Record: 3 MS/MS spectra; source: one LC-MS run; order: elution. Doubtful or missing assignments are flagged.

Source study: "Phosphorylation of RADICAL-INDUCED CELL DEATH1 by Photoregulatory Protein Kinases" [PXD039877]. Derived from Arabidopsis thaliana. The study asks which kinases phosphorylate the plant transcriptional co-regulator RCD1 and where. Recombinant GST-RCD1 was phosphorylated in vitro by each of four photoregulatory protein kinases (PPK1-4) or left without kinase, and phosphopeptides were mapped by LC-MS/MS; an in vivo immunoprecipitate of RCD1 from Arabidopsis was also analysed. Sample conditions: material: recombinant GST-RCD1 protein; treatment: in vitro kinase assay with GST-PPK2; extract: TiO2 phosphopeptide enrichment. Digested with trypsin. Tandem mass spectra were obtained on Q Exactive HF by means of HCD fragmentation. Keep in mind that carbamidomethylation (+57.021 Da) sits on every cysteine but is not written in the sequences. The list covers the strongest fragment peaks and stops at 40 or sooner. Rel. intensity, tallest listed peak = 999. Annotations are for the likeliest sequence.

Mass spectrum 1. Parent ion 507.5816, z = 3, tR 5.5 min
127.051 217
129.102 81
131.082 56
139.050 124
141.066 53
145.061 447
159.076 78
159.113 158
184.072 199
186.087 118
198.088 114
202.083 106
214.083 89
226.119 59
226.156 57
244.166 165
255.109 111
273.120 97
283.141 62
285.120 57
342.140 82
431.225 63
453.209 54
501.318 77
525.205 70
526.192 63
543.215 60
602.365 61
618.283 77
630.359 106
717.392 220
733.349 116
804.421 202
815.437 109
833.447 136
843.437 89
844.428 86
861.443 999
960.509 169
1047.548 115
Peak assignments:
y2	244.166
y4	501.318
y5	602.365
y6	717.392
y7	804.421
y8	861.443
y8^2	431.225
y9	960.509
y10	1047.548
b2	145.061
b3	202.083
y1-H2O	129.102
y2-H2O	226.156
y8-H2O	843.437
y8-NH3	844.428
b2-H2O	127.051
b3-H2O	184.072
b5-H2O	342.140
b7-H2O	543.215
internal-SA-CO	131.082
internal-SA-H2O	141.066
internal-SA	159.076
internal-AN	186.087
internal-SAN-H2O	255.109
internal-SAN	273.120
Candidate: GSGSANSVGSS[+27.9949]TTRPK (about even, 40%); alternatively GSGSANSVGSST[+27.9949]TRPK (about even, 40%); alternatively GSGSANSVGSSTT[+27.9949]RPK (less likely, 5%)
Positional isomers that this scan does not fully resolve.

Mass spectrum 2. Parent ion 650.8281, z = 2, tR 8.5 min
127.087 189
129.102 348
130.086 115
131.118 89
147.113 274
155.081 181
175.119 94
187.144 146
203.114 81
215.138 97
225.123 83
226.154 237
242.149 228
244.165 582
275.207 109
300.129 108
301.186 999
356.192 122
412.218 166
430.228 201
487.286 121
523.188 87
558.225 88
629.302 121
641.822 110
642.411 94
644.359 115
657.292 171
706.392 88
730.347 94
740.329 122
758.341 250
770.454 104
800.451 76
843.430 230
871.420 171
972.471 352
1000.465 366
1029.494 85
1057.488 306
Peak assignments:
y1	147.113
y2	244.165
y3	301.186
y4	430.228
y6	644.359
y8	800.451
b2	300.129
b5	558.225
b6	657.292
b7	758.341
b8	871.420
b9	1000.465
b10	1057.488
y1-H2O	129.102
y1-NH3	130.086
y2-H2O	226.154
y4-H2O	412.218
b7-H2O	740.329
a6	629.302
a7	730.347
a8	843.430
a9	972.471
a10	1029.494
p-H2O^2	641.822
internal-GP-CO	127.087
internal-GP	155.081
internal-TL-CO	187.144
internal-TL	215.138
Candidate: [+27.9949]-RDNSGVTLEGPK (more likely than not, 80%); alternatively another sequence or form (less likely, 20%)

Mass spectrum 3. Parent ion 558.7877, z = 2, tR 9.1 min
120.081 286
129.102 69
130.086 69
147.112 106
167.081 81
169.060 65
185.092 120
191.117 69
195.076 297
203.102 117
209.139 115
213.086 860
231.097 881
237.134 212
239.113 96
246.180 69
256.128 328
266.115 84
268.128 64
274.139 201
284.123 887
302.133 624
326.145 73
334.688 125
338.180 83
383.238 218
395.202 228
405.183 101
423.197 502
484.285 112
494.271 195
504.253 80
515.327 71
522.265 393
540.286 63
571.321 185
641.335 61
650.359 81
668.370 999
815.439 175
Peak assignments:
y1	147.112
y2	246.180
y3	383.238
y4	484.285
y5	571.321
y6	668.370
y6^2	334.688
y7	815.439
b2	231.097
b3	302.133
y1-H2O	129.102
y1-NH3	130.086
y6-H2O	650.359
b2-H2O	213.086
b3-H2O	284.123
a2	203.102
a3	274.139
internal-PS-H2O	167.081
internal-PS	185.092
internal-HV-CO	209.139
internal-HV	237.134
internal-TH	239.113
internal-STH	326.145
internal-THV	338.180
internal-PSTH	423.197
internal-PSTHV	522.265
imm(F)	120.081
Candidate: [+27.9949]-TTAFPSTHVK (highly likely, 85%); alternatively another sequence or form (less likely, 15%)
Mods: formylation on the N-terminus
Backbone bonds with an ion: 8 of 9
Order not shown by the fragments: T1-T2